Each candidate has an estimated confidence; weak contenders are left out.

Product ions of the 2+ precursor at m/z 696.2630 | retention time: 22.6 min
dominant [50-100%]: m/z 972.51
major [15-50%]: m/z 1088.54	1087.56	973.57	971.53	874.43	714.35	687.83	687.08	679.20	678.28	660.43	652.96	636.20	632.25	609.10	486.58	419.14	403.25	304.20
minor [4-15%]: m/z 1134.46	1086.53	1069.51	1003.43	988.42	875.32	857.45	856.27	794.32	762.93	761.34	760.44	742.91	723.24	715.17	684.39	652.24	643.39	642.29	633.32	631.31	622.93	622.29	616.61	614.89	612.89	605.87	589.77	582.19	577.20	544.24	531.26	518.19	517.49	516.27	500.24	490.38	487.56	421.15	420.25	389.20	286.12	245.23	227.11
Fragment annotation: 678.28 -> b5+; 714.35 -> y6+; 687.08 -> precursor-H2O++; 874.43 -> y7+; 679.20 -> b5+ M+1; 875.32 -> y7+ M+1; 389.20 -> b3+; 857.45 -> y7-NH3+; 518.19 -> b4+; 1134.46 -> y9+; 500.24 -> b4-H2O+; 715.17 -> y6+ M+1; 1003.43 -> y8+; 616.61 -> y10++; 490.38 -> a4+
Putative peptide: C[Carbamidomethyl]PMEC[Carbamidomethyl]PPNSHY
Match probability: 99%
Chemical formula: C57H82N16O19S3; Monoisotopic mass: 1390.5104 Da; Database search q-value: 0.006; From protein: IgGFc-binding protein (FCGBP, Q9Y6R7); Location: 1528-1538; Measured neutral mass: 1390.511 Da

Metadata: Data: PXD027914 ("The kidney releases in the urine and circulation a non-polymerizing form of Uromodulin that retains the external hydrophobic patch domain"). The biological material was derived from Homo sapiens. Sample details: method: Orbitrap Fusion Lumos, chymotrypsin digest, CID. Digested with chymotrypsin. MS2 fragmentation method: CID. Fragment m/z values are accurate only to about 0.5.